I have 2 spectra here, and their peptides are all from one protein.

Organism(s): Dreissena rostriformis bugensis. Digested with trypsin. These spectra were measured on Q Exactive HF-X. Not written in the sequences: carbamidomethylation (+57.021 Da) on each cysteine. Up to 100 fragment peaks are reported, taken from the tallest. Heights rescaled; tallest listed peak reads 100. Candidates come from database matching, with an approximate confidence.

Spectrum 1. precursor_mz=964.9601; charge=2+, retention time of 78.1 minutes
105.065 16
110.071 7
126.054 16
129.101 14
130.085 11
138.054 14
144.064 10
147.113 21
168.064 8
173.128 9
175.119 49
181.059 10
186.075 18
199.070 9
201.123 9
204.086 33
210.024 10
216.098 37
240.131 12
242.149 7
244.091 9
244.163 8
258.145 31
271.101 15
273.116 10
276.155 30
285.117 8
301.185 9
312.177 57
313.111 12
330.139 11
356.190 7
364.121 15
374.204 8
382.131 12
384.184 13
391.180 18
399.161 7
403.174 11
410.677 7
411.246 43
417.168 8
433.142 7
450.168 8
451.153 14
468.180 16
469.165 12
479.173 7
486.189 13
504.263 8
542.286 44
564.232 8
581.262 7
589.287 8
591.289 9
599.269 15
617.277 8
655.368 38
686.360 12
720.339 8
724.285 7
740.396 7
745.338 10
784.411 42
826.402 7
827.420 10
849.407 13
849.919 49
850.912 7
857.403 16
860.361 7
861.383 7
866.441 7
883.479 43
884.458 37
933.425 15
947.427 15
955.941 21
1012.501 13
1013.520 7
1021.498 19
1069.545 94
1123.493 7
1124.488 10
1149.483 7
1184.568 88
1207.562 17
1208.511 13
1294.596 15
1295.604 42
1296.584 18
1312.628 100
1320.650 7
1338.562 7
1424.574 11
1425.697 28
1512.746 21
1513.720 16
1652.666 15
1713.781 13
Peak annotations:
ion	m/z
y1	175.119
y2	312.177
y3	411.246
y4	542.286
y5	655.368
y6	784.411
y7	883.479
y9	1069.545
y10	1184.568
y11	1312.628
y12	1425.697
y13	1512.746
y16^2	857.403
b2	216.098
b3	273.116
b4	330.139
b5	417.168
b7	617.277
b8	745.338
b9	860.361
y7-NH3	866.441
y11-NH3	1295.604
b2-NH3	199.070
b4-NH3	313.111
b5-H2O	399.161
b6-H2O	486.189
b7-H2O	599.269
p-H2O^2	955.941
int. SI-CO	173.128
int. SI	201.123
int. IQ	242.149
int. QD	244.091
immonium H	110.071
Proposed sequence: SQGGSSIQDGEVELMVHR (very strong, 99%)

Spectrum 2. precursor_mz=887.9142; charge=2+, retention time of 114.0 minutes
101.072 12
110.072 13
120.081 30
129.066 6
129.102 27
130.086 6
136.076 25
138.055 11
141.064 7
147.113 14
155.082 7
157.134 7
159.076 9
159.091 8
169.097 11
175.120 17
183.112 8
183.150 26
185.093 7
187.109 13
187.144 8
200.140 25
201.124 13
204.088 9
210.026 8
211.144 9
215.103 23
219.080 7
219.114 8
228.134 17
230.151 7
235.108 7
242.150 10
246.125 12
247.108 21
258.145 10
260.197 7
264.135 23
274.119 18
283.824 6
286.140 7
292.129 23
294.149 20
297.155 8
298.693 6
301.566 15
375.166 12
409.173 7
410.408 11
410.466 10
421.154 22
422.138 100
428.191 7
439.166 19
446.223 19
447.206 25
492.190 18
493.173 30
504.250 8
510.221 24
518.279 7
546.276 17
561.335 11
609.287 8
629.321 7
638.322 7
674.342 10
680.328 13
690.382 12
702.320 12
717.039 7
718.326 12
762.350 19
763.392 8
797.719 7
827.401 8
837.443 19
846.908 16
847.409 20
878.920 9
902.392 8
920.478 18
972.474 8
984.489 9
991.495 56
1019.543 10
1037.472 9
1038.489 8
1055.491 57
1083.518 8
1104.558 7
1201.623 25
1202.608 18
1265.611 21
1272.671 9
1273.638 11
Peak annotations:
ion	m/z
y1	147.113
y2	294.149
y3	409.173
y4	510.221
y5	609.287
y6	680.328
y7	827.401
y9	1055.491
b2	292.129
b3	439.166
b11	1265.611
y1-H2O	129.102
y1-NH3	130.086
y2-CH4SO	230.151
y4-CH4SO	446.223
y9-CH4SO	991.495
y9-H2O	1037.472
y11-CH4SO	1201.623
y12-CH4SO	1272.671
b2-H2O	274.119
b3-CH4SO	375.166
b3-H2O	421.154
b3-NH3	422.138
b4-H2O	492.190
b4-NH3	493.173
b6-H2O	702.320
a1	101.072
a2	264.135
p-H2O^2	878.920
int. PMFA	447.206
int. PMFAV	546.276
immonium F	120.081
immonium Y	136.076
Proposed sequence: QYM[Oxidation]APLPMFAVTDM[Oxidation]K (very strong, 99%)

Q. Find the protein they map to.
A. alpha-mannosidase (DPMN_035724, A0A9D4M9P2, Dreissena polymorpha).

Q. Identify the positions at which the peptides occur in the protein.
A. SQGGSSIQDGEVELMVHR (1101-1118), QYMAPLPMFAVTDMK (1169-1183).

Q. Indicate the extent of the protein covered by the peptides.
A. The protein has 1342 residues and they cover 33 of them (2%).